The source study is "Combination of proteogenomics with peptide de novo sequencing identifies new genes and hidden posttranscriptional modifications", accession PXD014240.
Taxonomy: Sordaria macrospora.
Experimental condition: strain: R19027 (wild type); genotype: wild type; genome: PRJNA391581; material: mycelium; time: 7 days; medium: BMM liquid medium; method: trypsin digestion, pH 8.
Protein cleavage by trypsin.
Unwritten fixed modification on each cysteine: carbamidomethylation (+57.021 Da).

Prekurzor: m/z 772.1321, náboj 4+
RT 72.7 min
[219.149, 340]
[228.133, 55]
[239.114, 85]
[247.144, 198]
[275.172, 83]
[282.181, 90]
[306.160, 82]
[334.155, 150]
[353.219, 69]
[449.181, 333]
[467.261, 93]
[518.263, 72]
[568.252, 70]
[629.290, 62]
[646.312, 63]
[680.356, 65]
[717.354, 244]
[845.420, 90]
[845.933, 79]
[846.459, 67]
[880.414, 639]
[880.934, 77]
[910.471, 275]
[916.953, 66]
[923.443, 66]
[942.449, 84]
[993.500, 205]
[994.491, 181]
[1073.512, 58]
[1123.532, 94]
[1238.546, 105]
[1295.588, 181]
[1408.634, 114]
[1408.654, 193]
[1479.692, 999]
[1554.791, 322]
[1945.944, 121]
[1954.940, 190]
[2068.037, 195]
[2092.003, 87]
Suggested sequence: THGVRDWAAEN[Deamidated]GLAPLAANFIYAQNEKQ, secure
Mods: deamidation on N11; Formula: C137H205N39O43; Theoretical neutral mass: 3084.5053 Da; Error: -2.0 ppm; Share of listed intensity explained: 60%; Bond coverage: 17 of 27; Protein's organism: Sordaria macrospora; Neutral mass: 3084.499 Da; Order not fixed by the main ion series: T1-H2, G3-A8, P15-L16, A18-N19, N25-E26, K27-Q28
Marked peaks: 275.172 -> y2 +KQ, 518.263 -> y4 +NE, 646.312 -> y5 +Q, 717.354 -> y6 +A, 880.414 -> y7 +Y, 993.500 -> y8 +I, 2092.003 -> y19, 239.114 -> b2 +TH, 923.443 -> b8, 994.491 -> b9 +A, 1123.532 -> b10 +E, 1238.546 -> b11 +N[Deamidated], 1295.588 -> b12 +G, 1408.654 -> b13 +L, 1479.692 -> b14 +A, 845.420 -> b16²⁺ +PL, 880.934 -> b17²⁺ +A, 1945.944 -> b19 +AN, 629.290 -> y5-NH3, 1073.512 -> y20-NH3²⁺, 282.181 -> internal LAP, 353.219 -> internal APLA, 467.261 -> internal PLAAN